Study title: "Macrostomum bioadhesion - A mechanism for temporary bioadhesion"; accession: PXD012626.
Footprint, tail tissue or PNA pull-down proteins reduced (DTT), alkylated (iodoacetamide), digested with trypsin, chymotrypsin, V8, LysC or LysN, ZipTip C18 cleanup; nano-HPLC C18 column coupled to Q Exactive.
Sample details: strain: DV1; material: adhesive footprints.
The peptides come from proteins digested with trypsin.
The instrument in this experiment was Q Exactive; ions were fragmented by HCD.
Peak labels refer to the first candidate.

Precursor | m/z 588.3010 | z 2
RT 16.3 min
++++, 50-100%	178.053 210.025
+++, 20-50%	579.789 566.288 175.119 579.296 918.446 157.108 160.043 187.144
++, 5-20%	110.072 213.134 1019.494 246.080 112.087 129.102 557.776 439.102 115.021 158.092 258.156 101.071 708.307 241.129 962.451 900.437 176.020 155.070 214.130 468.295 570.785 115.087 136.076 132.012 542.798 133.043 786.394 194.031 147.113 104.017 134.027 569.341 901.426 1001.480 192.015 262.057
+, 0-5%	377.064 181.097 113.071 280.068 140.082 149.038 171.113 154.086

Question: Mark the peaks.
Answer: 175.119 -> y1, 708.307 -> y6, 918.446 -> y8, 1019.494 -> y9, 258.156 -> b2, 468.295 -> b4, 569.341 -> b5, 786.394 -> b7, 900.437 -> b8, 1001.480 -> b9, 157.108 -> y1-H2O, 158.092 -> y1-NH3, 901.426 -> y8-NH3, 241.129 -> b2-NH3, 579.296 -> precursor-H2O(2+), 579.789 -> precursor-NH3(2+), 112.087 -> imm R-NH3, 133.043 -> imm C(cam)

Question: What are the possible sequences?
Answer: RTPITGC[+57.0215]NTR - secure